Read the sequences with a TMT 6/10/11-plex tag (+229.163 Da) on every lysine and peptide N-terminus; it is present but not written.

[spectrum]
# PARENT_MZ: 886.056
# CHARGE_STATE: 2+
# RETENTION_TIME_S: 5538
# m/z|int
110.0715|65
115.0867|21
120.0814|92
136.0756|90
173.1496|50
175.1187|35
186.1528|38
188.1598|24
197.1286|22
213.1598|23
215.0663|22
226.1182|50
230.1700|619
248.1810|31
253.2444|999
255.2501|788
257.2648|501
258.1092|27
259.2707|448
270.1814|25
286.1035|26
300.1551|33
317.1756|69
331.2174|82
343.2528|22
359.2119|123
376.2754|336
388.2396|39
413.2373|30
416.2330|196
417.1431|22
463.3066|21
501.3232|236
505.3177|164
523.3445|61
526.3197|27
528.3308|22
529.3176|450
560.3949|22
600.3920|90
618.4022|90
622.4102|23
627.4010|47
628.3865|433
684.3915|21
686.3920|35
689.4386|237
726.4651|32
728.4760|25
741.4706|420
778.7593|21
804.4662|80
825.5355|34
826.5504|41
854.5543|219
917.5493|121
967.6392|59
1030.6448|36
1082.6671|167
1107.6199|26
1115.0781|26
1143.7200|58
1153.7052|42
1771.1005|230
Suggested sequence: EGLVLLIDAIEK (0.99)
Molecular formula: C76[13C]8H145N15[15N]2O23
Explained intensity: 54%
Bonds covered: 11 of 11
Protein match: phosphopyruvate hydratase (KIW84_010695, A0A9D4YKS0)
Position in protein: 279-290
Protein's organism: Pisum sativum
Observed mass: 1770.097 Da
Residues whose order the peaks leave open: none
Assigned peaks: int(LV) at 213.1598 | intact tag at 230.1700 | int(GLV) at 270.1814 | int(IDA) at 300.1551 | a1 at 331.2174 | b1 at 359.2119 | y1 at 376.2754 | a2 at 388.2396 | int(LIDA) at 413.2373 | b2 at 416.2330 | a3 at 501.3232 | y2 at 505.3177 | b3 at 529.3176 | y3-H2O at 600.3920 | y3 at 618.4022 | b4 at 628.3865 | y4 at 689.4386 | b5 at 741.4706 | y5 at 804.4662 | b6 at 854.5543 | y6 at 917.5493 | b7 at 967.6392 | b8 at 1082.6671 | y8 at 1143.7200 | b9 at 1153.7052 | precursor at 1771.1005

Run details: The sample is from Lathyrus oleraceus subsp. oleraceus. Recorded for this sample: material: seed protein isolate. Digestion: trypsin. MS/MS acquired on Q Exactive.